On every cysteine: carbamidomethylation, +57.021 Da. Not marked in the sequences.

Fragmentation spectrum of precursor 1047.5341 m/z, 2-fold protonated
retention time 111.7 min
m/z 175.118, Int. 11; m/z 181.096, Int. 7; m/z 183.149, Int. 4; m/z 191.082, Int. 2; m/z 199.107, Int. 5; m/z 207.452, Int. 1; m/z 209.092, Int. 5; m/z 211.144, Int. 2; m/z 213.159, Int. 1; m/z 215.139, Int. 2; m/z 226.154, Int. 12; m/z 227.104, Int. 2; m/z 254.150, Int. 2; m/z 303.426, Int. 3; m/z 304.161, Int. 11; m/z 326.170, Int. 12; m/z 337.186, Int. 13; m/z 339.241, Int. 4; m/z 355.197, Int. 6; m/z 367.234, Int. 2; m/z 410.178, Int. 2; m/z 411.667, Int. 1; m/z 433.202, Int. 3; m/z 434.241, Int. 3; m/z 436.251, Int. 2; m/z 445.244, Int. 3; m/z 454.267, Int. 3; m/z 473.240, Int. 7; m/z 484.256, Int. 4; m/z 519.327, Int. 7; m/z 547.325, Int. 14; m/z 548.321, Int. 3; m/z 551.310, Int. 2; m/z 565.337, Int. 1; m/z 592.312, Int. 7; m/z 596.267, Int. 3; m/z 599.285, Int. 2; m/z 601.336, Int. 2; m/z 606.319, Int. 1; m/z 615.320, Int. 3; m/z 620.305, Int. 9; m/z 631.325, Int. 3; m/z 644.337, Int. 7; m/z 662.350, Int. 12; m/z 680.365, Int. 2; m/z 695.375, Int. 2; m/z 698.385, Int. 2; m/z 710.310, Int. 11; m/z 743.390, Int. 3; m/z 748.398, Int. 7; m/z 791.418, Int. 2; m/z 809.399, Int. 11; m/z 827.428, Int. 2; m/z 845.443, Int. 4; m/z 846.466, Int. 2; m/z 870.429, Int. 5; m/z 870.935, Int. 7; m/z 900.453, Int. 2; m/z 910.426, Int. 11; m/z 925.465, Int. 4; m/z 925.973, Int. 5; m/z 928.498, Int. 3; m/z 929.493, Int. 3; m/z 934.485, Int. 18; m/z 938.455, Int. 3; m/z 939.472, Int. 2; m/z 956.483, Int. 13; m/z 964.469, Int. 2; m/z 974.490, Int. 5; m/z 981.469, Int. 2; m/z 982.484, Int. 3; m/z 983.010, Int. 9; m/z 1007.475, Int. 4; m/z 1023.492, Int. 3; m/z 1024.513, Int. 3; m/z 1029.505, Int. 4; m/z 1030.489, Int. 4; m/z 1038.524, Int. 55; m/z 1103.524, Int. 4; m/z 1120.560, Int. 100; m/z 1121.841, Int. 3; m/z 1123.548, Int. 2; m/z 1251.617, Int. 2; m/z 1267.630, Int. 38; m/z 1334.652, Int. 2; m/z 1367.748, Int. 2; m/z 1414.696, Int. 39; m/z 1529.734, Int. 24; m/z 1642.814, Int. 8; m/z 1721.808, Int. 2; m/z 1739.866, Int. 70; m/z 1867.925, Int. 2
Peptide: EPKPLDFFPLTVNYEER (very high, 99%)
PTMs: none | Elemental formula: C98H144N22O29 | Share of listed intensity explained: 80% | Source protein: Polyribonucleotide nucleotidyltransferase (pnp, A0ABM5LWP3) | Location: 50-66 | Neutral mass: 2093.054 Da | Residues the ladder does not order: T11-V12
Ions assigned: 175.12 -> y1; 183.15 -> int PL-CO; 199.11 -> a2; 209.09 -> b2-H2O; 211.14 -> int PL; 215.14 -> int LT; 226.15 -> int PK; 227.10 -> b2; 304.16 -> y2; 326.17 -> int PLD; 337.19 -> b3-H2O; 339.24 -> int KPL; 355.20 -> b3; 433.20 -> y3; 434.24 -> b4-H2O; 454.27 -> int KPLD; 473.24 -> int PLDF; 547.33 -> b5-H2O; 565.34 -> b5; 596.27 -> y4; 620.31 -> int PLDFF; 662.35 -> b6-H2O; 680.37 -> b6; 698.39 -> int PKPLDF; 710.31 -> y5; 827.43 -> b7; 870.43 -> y14²⁺; 870.94 -> y14²⁺ iso1; 910.43 -> y7; 925.47 -> y15-H2O²⁺; 925.97 -> y15-NH3²⁺; 934.49 -> y15²⁺; 956.48 -> b8-H2O; 974.49 -> b8; 983.01 -> y16²⁺; 1023.49 -> y8; 1038.52 -> precursor-H2O²⁺; 1103.52 -> y9-NH3; 1120.56 -> y9; 1267.63 -> y10; 1367.75 -> b12-NH3; 1414.70 -> y11; 1529.73 -> y12; 1642.81 -> y13; 1739.87 -> y14; 1867.93 -> y15

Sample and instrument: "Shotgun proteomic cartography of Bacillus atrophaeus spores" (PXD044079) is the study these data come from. The specimen is from Bacillus atrophaeus ATCC 9372. Recorded for this sample: strain: ATCC 9372; material: spores; extract: SDS-PAGE single band, trypsin digest. The sample was digested using trypsin. Instrument of acquisition: Q Exactive HF.